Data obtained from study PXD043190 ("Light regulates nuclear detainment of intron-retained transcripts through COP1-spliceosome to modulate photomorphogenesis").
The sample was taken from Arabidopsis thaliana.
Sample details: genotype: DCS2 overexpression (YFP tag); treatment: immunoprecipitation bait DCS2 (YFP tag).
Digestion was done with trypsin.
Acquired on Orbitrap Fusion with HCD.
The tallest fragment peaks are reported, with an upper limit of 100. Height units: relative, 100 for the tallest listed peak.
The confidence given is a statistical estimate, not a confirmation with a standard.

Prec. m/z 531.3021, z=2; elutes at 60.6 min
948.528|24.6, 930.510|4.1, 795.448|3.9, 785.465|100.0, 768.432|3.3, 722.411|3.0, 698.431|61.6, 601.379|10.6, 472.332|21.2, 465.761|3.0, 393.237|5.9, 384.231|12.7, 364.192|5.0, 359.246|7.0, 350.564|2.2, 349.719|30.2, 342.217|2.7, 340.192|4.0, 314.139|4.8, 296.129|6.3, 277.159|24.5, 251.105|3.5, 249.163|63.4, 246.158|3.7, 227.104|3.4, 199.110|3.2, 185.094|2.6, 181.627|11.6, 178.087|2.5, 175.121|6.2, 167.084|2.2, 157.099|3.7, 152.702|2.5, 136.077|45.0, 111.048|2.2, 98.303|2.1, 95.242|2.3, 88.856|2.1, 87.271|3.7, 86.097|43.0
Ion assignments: imm(L/I) = 86.097 | imm(Y) = 136.077 | int. SP-CO = 157.099 | int. SP-H2O = 167.084 | y(1) = 175.121 | int. SP = 185.094 | int. PE-CO = 199.110 | int. PE = 227.104 | y(2) = 246.158 | a(2) = 249.163 | int. YS = 251.105 | b(2) = 277.159 | int. SPE-H2O = 296.129 | int. SPE = 314.139 | int. PEL = 340.192 | y(3)-NH3 = 342.217 | y(6)²⁺ = 349.719 | y(3) = 359.246 | b(3) = 364.192 | y(7)-H2O²⁺ = 384.231 | y(7)²⁺ = 393.237 | y(8)-H2O²⁺ = 465.761 | y(4) = 472.332 | y(5) = 601.379 | y(6) = 698.431 | y(7)-NH3 = 768.432 | y(7) = 785.465 | y(8)-H2O = 930.510 | y(8) = 948.528
Proposed peptide: IYSPELIAR
Confidence: 99%
Next best: nothing close
Formula: C49H80N12O14
Calculated monoisotopic mass: 1060.5917 Da
Precursor error: -1.9 ppm
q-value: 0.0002
Termini: one end was not made by the enzyme
Stretches of unproven order: none